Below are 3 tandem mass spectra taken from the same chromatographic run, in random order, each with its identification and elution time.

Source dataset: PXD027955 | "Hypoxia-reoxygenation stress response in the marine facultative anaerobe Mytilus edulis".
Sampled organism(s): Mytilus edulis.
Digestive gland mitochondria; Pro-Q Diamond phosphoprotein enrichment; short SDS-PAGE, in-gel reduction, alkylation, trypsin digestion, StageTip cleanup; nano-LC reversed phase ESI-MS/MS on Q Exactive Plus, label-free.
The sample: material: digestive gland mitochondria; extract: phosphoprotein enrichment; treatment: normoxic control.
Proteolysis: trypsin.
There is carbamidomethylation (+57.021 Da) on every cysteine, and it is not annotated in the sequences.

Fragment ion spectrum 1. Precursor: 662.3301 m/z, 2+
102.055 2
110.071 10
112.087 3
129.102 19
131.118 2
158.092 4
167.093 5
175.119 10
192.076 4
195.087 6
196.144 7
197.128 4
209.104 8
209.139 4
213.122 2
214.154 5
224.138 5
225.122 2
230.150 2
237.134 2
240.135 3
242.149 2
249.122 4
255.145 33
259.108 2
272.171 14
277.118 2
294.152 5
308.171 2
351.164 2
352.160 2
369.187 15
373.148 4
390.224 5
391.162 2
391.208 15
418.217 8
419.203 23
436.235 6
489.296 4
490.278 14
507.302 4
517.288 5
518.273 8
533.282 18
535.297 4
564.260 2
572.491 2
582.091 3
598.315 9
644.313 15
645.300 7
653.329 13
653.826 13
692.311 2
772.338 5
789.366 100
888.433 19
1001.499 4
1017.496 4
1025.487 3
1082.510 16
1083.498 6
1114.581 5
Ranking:
- QLGHVPQQCTR, 0.99
Annotation:
- y1, 175.12
- y4, 564.26
- y5, 692.31
- y6, 789.37
- y7, 888.43
- y8, 1025.49
- y9, 1082.51
- b2, 242.15
- b4, 436.24
- b5, 535.30
- y1-NH3, 158.09
- y6-NH3, 772.34
- b2-H2O, 224.14
- b2-NH3, 225.12
- b4-H2O, 418.22
- b4-NH3, 419.20
- b5-H2O, 517.29
- b5-NH3, 518.27
- b6-NH3^2, 308.17
- a2, 214.15
- a5, 507.30
- precursor-H2O^2, 653.33
- precursor-NH3^2, 653.83
- int(GH-CO), 167.09
- int(GH), 195.09
- int(VP), 197.13
- int(HV-CO), 209.14
- int(HV), 237.13
- int(GHVP), 391.21
- H immonium, 110.07
- R-NH3 immonium, 112.09
Eluted at 18.3 min

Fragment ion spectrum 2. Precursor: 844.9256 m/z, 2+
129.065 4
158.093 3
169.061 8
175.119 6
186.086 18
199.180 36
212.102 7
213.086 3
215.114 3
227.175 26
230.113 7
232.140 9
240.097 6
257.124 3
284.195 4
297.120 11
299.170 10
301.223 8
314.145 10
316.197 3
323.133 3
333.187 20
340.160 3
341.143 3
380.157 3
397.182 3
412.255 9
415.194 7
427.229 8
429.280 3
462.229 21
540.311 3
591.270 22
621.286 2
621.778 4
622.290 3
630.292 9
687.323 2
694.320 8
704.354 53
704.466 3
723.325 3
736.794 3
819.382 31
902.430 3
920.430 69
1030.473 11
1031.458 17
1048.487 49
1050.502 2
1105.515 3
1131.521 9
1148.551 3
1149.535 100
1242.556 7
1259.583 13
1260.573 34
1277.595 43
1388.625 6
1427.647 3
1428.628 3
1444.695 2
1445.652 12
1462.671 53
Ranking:
- ILGQQTQTN[Deamidated]LEETGR, 0.99
Annotation:
- y1, 175.12
- y2, 232.14
- y3, 333.19
- y4, 462.23
- y5, 591.27
- y6, 704.35
- y7, 819.38
- y8, 920.43
- y9, 1048.49
- y10, 1149.54
- y11, 1277.60
- y13, 1462.67
- b2, 227.18
- b3, 284.20
- b4, 412.26
- b5, 540.31
- y1-NH3, 158.09
- y2-NH3, 215.11
- y6-NH3, 687.32
- y9-H2O, 1030.47
- y9-NH3, 1031.46
- y10-H2O, 1131.52
- y11-H2O, 1259.58
- y11-NH3, 1260.57
- y11-H2O^2, 630.29
- y12-NH3, 1388.63
- y12-H2O^2, 694.32
- y13-NH3, 1445.65
- y13-NH3^2, 723.33
- a2, 199.18
- int(GQ), 186.09
- int(QT-H2O), 212.10
- int(QT), 230.11
- int(QQ), 257.12
- int(LGQ), 299.17
- int(GQQ), 314.15
- int(GQQT), 415.19
- int(LGQQ), 427.23
Eluted at 63.6 min

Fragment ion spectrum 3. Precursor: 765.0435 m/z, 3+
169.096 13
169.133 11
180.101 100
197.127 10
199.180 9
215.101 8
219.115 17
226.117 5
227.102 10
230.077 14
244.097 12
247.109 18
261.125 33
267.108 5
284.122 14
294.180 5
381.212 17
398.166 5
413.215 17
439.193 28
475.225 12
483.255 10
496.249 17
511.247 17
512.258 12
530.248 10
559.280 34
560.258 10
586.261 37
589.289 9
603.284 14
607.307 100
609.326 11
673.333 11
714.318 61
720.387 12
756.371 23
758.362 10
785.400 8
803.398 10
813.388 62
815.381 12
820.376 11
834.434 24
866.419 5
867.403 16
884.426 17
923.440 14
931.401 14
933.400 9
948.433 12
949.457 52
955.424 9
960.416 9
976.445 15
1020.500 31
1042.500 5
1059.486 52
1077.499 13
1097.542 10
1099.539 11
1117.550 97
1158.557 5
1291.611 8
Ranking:
- SDVHFQVYTVPAN[Deamidated]NLPESFK, 0.95
Annotation:
- y2, 294.18
- y3, 381.21
- y5, 607.31
- y6, 720.39
- y7, 834.43
- y8, 949.46
- y9, 1020.50
- y10, 1117.55
- y10^2, 559.28
- b4, 439.19
- b5, 586.26
- b6, 714.32
- b7, 813.39
- b8, 976.45
- b9, 1077.50
- y10-H2O, 1099.54
- b3-H2O, 284.12
- b9-H2O, 1059.49
- b9-H2O^2, 530.25
- b10-H2O, 1158.56
- b17-NH3^2, 948.43
- int(PA), 169.10
- int(VP-CO), 169.13
- int(VP), 197.13
- int(DV), 215.10
- int(PE), 227.10
- int(N[Deamidated]N), 230.08
- int(PAN[Deamidated]N), 398.17
- int(PAN[Deamidated]NL), 511.25
- int(VHFQ), 512.26
Eluted at 103.6 min